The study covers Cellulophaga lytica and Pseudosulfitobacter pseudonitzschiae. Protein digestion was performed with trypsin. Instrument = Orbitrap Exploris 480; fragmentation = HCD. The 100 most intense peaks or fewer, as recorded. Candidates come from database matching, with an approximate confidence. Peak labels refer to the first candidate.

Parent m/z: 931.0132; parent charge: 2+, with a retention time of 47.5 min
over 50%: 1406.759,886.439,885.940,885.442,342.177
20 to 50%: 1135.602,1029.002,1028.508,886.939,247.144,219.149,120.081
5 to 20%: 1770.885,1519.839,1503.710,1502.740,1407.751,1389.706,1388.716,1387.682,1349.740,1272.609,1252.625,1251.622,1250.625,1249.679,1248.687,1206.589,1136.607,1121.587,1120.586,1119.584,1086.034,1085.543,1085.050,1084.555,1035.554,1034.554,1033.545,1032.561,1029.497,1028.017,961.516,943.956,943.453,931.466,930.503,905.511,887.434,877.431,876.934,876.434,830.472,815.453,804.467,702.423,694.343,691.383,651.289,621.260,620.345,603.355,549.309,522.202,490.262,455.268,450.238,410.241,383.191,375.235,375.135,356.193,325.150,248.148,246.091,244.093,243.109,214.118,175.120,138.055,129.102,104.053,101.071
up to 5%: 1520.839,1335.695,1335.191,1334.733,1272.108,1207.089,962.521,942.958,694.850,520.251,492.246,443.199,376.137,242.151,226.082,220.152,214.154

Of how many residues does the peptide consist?
18 residues.

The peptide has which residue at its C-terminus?
Lysine (K)

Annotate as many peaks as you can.
450.24 is y4; 549.31 is y5 +V; 620.35 is y6 +A; 691.38 is y7 +A; 804.47 is y8 +I; 905.51 is y9 +T; 1034.55 is y10 +E; 1135.60 is y11 +T; 1248.69 is y12 +L; 1349.74 is y13 +T; 1406.76 is y14 +G; 1519.84 is y15 +I; 214.12 is b2 +VN; 342.18 is b3 +Q; 129.10 is y1-H2O; 815.45 is y16-H2O^2+; 325.15 is b3-NH3; 242.15 is internal AAV; 356.19 is internal NQI; 101.07 is immonium Q; 104.05 is immonium M; 1035.55 is y10 M+1; 1136.61 is y11 M+1; 1407.75 is y14 M+1; 1520.84 is y15 M+1

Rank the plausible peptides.
- VNQIGTLTETIAAVTMAK [almost certain, 99%]